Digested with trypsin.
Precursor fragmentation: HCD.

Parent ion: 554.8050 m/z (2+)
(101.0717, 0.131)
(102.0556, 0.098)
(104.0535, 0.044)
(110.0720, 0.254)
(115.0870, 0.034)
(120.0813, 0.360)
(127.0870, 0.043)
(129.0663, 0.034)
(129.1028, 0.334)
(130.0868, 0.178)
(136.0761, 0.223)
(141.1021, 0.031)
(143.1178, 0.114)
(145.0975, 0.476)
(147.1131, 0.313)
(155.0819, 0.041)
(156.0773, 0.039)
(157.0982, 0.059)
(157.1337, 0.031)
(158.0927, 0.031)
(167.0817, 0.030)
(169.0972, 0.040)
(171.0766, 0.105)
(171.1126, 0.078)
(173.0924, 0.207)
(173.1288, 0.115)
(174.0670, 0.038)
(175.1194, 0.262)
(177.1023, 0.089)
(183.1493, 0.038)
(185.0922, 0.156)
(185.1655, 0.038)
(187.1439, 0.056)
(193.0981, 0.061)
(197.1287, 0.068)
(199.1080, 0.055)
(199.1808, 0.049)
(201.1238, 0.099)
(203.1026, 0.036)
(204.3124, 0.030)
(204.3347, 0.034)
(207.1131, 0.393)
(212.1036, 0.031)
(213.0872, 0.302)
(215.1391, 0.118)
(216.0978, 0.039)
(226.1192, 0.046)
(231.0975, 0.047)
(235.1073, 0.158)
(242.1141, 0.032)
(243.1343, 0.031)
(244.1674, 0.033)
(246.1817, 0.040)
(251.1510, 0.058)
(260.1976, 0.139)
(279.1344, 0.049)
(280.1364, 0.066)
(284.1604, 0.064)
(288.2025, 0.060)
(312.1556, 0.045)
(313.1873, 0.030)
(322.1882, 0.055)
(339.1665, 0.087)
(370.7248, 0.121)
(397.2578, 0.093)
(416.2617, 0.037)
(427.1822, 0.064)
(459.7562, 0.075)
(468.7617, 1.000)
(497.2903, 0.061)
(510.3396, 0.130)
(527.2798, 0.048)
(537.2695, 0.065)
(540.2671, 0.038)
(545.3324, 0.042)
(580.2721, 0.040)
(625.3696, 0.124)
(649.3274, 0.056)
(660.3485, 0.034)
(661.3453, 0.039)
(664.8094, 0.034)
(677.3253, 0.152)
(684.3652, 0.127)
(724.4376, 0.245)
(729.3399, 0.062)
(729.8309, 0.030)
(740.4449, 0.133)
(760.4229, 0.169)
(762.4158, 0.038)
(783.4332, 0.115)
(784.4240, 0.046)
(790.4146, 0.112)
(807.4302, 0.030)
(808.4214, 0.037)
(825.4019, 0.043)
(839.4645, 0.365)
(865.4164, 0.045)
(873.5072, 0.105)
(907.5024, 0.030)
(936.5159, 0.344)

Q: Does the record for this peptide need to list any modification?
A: No, none to report.

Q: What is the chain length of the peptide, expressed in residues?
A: Its length is 10 residues.

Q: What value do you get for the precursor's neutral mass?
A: A neutral mass of 1107.595 Da follows from (m/z − 1.00728) × 2.

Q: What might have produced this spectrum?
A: TAPDVDLHLK [99%]

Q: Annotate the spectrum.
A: 110.07 [immonium H], 129.10 [y1-H2O+], 130.09 [y1-NH3+], 145.10 [a2+], 147.11 [y1+], 155.08 [b2-H2O+], 173.09 [b2+], 260.20 [y2+], 312.16 [int(PDV)], 313.19 [y5++], 397.26 [y3+], 427.18 [int(PDVD)], 459.76 [y8-H2O++], 468.76 [y8++], 510.34 [y4+], 540.27 [int(PDVDL)], 625.37 [y5+], 677.33 [int(PDVDLH)], 724.44 [y6+], 839.46 [y7+], 936.52 [y8+]

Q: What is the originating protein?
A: Neuroblast differentiation-associated protein AHNAK (AHNAK, Q09666), residues 4917 to 4926.

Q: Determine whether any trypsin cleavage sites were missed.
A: None were missed.

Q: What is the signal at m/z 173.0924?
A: The peak at m/z 173.0924 is b2+: the first 2 residues (TA), charge 1+.